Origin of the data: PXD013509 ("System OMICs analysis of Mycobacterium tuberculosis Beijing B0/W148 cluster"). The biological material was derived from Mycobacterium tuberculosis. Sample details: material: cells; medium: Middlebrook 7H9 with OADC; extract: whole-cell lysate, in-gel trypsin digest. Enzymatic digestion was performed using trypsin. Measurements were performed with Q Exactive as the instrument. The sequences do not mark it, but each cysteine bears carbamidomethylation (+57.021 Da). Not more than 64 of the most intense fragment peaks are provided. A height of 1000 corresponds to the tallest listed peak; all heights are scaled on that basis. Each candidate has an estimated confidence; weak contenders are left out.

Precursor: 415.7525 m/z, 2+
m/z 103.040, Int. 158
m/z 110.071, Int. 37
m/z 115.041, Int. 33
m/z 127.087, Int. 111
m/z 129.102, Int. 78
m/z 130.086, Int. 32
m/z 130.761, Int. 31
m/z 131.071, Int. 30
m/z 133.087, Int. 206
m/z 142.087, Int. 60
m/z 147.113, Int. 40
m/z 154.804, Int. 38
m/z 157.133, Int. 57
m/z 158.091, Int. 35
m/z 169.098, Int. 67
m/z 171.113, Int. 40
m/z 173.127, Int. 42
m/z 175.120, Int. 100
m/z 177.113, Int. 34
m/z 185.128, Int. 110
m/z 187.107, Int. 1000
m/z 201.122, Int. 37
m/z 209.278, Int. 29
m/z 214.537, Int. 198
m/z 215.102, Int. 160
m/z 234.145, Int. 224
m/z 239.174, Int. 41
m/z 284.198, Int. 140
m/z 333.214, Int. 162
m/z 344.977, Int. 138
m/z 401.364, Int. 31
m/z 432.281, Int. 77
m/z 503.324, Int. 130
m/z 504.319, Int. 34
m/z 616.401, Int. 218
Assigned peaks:
147.113,y(1)+
234.145,y(2)+
333.214,y(3)+
432.281,y(4)+
503.324,y(5)+
616.401,y(6)+
215.102,b(2)+
129.102,y(1)-H2O+
130.086,y(1)-NH3+
187.107,a(2)+
157.133,int LA-CO
171.113,int AV
185.128,int LA
284.198,int VLA
Likeliest peptide: DVLAVVSK
Est. probability: 99%
Competing matches: none in contention
PTMs: none | Calculated monoisotopic mass: 829.4909 Da | Precursor error: -0.6 ppm | Intensity explained: 62% | Cleavages seen: 6 of 7 | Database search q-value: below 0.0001 | Measured neutral mass: 829.490 Da